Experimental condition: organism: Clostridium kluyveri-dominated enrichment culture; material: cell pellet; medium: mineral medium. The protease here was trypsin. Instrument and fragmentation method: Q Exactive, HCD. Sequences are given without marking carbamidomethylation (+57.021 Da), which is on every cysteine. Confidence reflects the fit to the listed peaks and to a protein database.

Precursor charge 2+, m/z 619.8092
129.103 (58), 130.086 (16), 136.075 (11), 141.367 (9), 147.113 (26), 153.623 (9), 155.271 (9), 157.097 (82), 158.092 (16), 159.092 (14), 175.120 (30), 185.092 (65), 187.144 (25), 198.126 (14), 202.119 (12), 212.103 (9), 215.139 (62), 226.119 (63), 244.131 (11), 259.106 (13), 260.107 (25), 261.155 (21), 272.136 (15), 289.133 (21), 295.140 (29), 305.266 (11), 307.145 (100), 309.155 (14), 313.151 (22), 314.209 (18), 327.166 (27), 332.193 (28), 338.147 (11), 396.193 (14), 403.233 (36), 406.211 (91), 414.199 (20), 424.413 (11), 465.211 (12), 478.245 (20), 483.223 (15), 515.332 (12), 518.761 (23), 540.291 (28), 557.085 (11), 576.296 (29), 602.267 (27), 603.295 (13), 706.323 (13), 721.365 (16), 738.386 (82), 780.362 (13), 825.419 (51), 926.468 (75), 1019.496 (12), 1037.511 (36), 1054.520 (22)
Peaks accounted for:
  147.11 y1+
  261.16 y2+
  332.19 y3+
  403.23 y4+
  540.29 y5+
  738.39 y7+
  825.42 y8+
  926.47 y9+
  1054.52 y10+
  576.30 y11++
  185.09 b2+
  313.15 b3+
  414.20 b4+
  129.10 y1-H2O+
  130.09 y1-NH3+
  244.13 y2-NH3+
  721.37 y7-NH3+
  1037.51 y10-NH3+
  518.76 y10-H2O++
  295.14 b3-H2O+
  396.19 b4-H2O+
  483.22 b5-H2O+
  157.10 a2+
  198.13 int PQ-CO
  226.12 int PQ
  309.16 int PQT-H2O
  327.17 int PQT
  478.25 int PTHAA
Top candidate: SPQTSPTHAANK
ID confidence: 0.99
Modifications: none
Theoretical neutral mass: 1237.6051 Da
Mass error: -1.0 ppm
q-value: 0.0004
Measured neutral mass: 1237.604 Da
Order not fixed by the main ion series: P6-T7